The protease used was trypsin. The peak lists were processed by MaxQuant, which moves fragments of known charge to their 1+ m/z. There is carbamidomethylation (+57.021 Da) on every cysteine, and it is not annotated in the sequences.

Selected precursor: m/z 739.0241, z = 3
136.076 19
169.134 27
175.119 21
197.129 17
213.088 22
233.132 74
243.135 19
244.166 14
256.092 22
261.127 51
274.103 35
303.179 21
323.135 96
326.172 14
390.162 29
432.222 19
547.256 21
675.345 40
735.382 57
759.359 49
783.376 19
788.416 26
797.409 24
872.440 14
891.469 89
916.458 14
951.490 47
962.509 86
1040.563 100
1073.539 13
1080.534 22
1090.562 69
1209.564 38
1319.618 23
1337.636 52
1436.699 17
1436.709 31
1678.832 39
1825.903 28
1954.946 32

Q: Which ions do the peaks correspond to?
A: a2 233.13, y10 1337.64, b2 261.13, y7 951.49, y5 675.35, y13 1678.83, y9 1209.56, y15 1954.95, y14 1825.90, y6 788.42, y10-H2O 1319.62, y8 1080.53, y4 547.26, y2 303.18, y1 175.12, y3 432.22, imm(Y) 136.08, LE internal 243.14, y12^2 783.38, b2-CH4SO 197.13, y11 1436.70, b3-CH4SO 326.17

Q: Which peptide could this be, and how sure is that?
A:
* M[+15.9949]LEFLEVQEEYIKDEQR (99%)

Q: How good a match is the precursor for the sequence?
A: The error is -0.4 ppm relative to the theoretical m/z of 739.0244.

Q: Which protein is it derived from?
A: 26S proteasome regulatory subunit 6B (LOC118281902, A0A9R0DKM2, Spodoptera frugiperda), residues 47 to 63; the same sequence is also encoded elsewhere (other genes: 2).